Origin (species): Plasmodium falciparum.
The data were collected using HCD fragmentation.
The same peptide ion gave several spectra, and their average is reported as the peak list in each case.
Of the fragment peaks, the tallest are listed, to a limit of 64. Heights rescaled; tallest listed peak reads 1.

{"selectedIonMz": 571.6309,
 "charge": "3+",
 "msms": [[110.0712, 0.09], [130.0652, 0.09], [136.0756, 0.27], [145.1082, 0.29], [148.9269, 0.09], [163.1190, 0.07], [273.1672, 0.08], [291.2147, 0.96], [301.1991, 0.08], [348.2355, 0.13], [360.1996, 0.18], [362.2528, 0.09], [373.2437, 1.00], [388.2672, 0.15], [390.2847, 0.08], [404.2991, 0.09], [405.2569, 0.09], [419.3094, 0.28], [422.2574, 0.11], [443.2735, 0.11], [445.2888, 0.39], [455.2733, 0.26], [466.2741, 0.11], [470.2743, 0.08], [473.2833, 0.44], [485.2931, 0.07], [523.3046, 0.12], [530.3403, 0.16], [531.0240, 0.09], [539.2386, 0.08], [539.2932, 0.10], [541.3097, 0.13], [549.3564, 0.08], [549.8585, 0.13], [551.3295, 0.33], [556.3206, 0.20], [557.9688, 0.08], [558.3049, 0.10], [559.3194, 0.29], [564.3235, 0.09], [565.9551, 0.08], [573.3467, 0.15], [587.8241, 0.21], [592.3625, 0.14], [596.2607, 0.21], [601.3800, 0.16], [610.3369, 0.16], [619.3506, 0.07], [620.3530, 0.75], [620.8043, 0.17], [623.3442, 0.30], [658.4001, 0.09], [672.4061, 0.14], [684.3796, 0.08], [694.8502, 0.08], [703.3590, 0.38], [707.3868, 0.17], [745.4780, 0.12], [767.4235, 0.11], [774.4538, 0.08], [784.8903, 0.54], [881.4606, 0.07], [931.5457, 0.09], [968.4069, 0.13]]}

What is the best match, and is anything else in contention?
(+144.10)-YC(+57.02)AGWADK(+144.10)IQGR
Estimated probability: 0.99

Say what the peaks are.
136.0756: immonium Y; 145.1082: tag ion; 360.1996: y3+; 373.2437: y5++; 455.2733: y4-H2O+; 466.2741: y7++; 473.2833: y4+; 539.2386: b3+; 559.3194: y8++; 565.9551: parent-NH3+++; 587.8241: y9++; 596.2607: b4+; 620.8043: b8++; 623.3442: y10++; 694.8502: y11-NH3++; 703.3590: y11++; 745.4780: y5+; 931.5457: y7+; 968.4069: b7+

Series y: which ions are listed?
y3, y4, y5, y7, y8, y9, y10 and y11.

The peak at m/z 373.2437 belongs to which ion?
m/z 373.2437 corresponds to y5++, i.e. the last 5 residues (KIQGR), charge 2+.

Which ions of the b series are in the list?
b3, b4, b7 and b8.